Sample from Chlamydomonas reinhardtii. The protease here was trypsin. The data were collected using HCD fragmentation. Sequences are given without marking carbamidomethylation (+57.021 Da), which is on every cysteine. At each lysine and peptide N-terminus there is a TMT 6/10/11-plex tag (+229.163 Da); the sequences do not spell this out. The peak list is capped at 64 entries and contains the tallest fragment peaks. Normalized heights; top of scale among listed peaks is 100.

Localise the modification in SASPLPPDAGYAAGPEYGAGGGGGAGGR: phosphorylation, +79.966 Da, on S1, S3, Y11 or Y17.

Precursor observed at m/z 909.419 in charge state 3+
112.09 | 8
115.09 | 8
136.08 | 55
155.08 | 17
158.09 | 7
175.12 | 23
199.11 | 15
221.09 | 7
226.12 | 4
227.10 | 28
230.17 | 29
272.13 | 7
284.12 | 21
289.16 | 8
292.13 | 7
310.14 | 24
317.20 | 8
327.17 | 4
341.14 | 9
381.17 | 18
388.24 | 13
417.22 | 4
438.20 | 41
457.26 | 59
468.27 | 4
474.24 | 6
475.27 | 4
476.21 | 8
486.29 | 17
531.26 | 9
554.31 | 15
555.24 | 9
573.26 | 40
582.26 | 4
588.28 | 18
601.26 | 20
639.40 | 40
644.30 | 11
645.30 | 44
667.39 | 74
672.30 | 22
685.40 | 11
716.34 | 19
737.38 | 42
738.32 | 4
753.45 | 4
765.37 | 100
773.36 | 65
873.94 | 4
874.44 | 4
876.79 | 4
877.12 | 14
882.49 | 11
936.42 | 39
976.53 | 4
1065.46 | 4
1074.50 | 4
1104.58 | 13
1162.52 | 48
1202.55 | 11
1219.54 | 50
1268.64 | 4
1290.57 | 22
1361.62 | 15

The site turns out to be S3: SAS(ph)PLPPDAGYAAGPEYGAGGGGGAGGR. Looking at b1 at 317.20 and b2 at 388.24, the match is with S3, not with S1. The fragment evidence, b3 at 555.24, b5 at 765.37 and b10 at 1202.55, agrees with S3 but not with Y11. On the basis of b5 at 765.37, y14 at 1162.52 and y15 at 1219.54, the site that fits is S3, not Y17.

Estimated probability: 99%
Ion assignments:
- R-NH3 immonium, 112.09
- Y immonium, 136.08
- int(GP), 155.08
- y1-NH3, 158.09
- y1, 175.12
- int(PE-CO), 199.11
- int(GY), 221.09
- int(AGP), 226.12
- int(PE), 227.10
- tag ion, 230.17
- y3-NH3, 272.13
- int(PDA), 284.12
- y3, 289.16
- int(AGY), 292.13
- int(PPD), 310.14
- b1, 317.20
- int(PDAG), 341.14
- int(PPDA), 381.17
- b2, 388.24
- y5, 417.22
- int(PPDAG), 438.20
- b3-H3PO4, 457.26
- y6, 474.24
- y7, 531.26
- b4-H3PO4, 554.31
- b3, 555.24
- y8, 588.28
- int(PPDAGY), 601.26
- y9, 645.30
- b5-H3PO4, 667.39
- y10, 716.34
- a5, 737.38
- b5, 765.37
- y11, 773.36
- y12, 936.42
- b8-H3PO4, 976.53
- y13, 1065.46
- b8, 1074.50
- b10-H3PO4, 1104.58
- y14, 1162.52
- b10, 1202.55
- y15, 1219.54
- y16, 1290.57
- y17, 1361.62